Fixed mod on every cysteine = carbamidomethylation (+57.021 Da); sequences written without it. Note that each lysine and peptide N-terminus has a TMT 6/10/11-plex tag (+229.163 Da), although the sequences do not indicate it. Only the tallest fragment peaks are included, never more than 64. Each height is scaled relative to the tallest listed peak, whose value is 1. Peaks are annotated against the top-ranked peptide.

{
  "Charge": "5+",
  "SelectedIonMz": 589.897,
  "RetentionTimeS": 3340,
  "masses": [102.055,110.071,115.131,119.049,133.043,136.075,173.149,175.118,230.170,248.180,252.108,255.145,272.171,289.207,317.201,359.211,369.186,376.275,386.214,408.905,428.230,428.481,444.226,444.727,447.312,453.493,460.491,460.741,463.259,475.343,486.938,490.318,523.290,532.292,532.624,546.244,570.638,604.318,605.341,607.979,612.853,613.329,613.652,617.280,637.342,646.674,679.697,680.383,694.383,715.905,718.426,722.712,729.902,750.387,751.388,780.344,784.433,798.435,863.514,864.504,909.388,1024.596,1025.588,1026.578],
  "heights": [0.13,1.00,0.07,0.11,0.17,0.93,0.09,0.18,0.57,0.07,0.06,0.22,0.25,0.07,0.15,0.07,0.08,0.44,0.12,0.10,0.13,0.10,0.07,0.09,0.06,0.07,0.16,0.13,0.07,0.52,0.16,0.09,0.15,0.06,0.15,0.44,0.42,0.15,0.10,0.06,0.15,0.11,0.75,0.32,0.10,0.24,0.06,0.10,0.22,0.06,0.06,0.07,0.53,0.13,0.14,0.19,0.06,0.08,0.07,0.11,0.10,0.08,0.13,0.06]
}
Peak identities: y1 (175.118), y2 (272.171), y3 (386.214), y4 (546.244), y5 (617.280), y6 (780.344), y7 (909.388), b1 (359.211), b6^2+ (612.853), b6^3+ (408.905), b7^2+ (694.383), b7^3+ (463.259), b8^2+ (729.902), b8^3+ (486.938), b9^2+ (798.435), b9^3+ (532.624), b10^3+ (570.638), b11^3+ (613.652), b12^3+ (646.674), b13^3+ (679.697), b14^3+ (722.712), y2-NH3 (255.145), y3-NH3 (369.186), int(HN) (252.108), Imm-E (102.055), Imm-H (110.071), Imm-C(cam) (133.043), Imm-Y (136.075), whole tag (230.170)
Hits:
* EIHKEEYAHNEVVEYACNPR (confidence 99%)
Elemental formula: C123[13C]8H199N33[15N]2O40S
Share of listed intensity explained: 65%
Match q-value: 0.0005
Organism: Bos taurus

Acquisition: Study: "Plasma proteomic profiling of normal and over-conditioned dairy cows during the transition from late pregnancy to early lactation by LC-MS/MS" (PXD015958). The material is from Bos taurus. Recorded for this sample: strain: Holstein; material: blood plasma. Enzymatic digestion was performed using trypsin. Measurements were performed with Q Exactive Plus as the instrument.